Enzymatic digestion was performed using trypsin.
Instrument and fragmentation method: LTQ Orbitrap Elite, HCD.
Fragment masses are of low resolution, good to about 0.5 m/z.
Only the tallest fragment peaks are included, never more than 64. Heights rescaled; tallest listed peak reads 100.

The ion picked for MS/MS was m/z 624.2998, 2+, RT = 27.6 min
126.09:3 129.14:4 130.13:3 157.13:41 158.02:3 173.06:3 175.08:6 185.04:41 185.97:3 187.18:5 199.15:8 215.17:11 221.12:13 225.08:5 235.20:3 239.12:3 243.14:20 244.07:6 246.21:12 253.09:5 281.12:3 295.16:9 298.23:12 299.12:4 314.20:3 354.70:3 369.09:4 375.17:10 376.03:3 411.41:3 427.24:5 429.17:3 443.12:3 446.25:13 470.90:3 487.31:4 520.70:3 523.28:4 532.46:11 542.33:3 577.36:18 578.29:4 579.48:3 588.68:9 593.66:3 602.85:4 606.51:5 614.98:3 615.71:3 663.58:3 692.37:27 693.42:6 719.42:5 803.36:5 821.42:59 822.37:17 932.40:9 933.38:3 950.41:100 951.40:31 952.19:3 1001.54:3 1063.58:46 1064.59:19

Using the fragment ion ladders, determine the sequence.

The precursor has m/z 624.2998 and charge 2+, which gives a neutral mass of 1246.585 Da.

The y ladder begins at 19.018 (water plus a proton) and is read from the C-terminus:
y1 175.08: +156.06 = R
y2 246.21: +71.13 = A
y3 375.17: +128.96 = E
y4 446.25: +71.08 = A
y5 577.36: +131.11 = M
y6 692.37: +115.01 = D
y7 821.42: +129.05 = E
y8 950.41: +128.99 = E
y9 1063.58: +113.17 = L/I
Delta (MH+ - last y): 184.01 = a gap, perhaps A + L/I, or P + S

Take a proton (1.007) as the start and read the b series from the N-terminus:
b2 185.04: +184.03 = a gap, perhaps A + L/I, or P + S
b3 298.23: +113.19 = L/I
b4 427.24: +129.01 = E

Putting the steps together: [184.03 Da]LEEDMAEAR. This is not a full sequence. I and L are not distinguished.

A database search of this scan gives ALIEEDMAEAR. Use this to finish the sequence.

The gap of 184.03 is AL, calculated 184.121.
Calculated mass 1246.586 Da; observed 1246.585 Da.

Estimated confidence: almost certain, 99%
Peak labels:
mz,ion
157.13,a(2) or y(1)-H2O
175.08,y(1)
185.04,b(2)
246.21,y(2)
298.23,b(3)
375.17,y(3)
376.03,y(3) isotope
427.24,b(4)
429.17,y(4)-NH3
446.25,y(4)
532.46,y(9)++
577.36,y(5)
578.29,y(5) isotope
588.68,y(10)++
692.37,y(6)
693.42,y(6) isotope
803.36,y(7)-H2O
821.42,y(7)
822.37,y(7) isotope
932.40,y(8)-H2O
950.41,y(8)
951.40,y(8) isotope
1063.58,y(9)
1064.59,y(9) isotope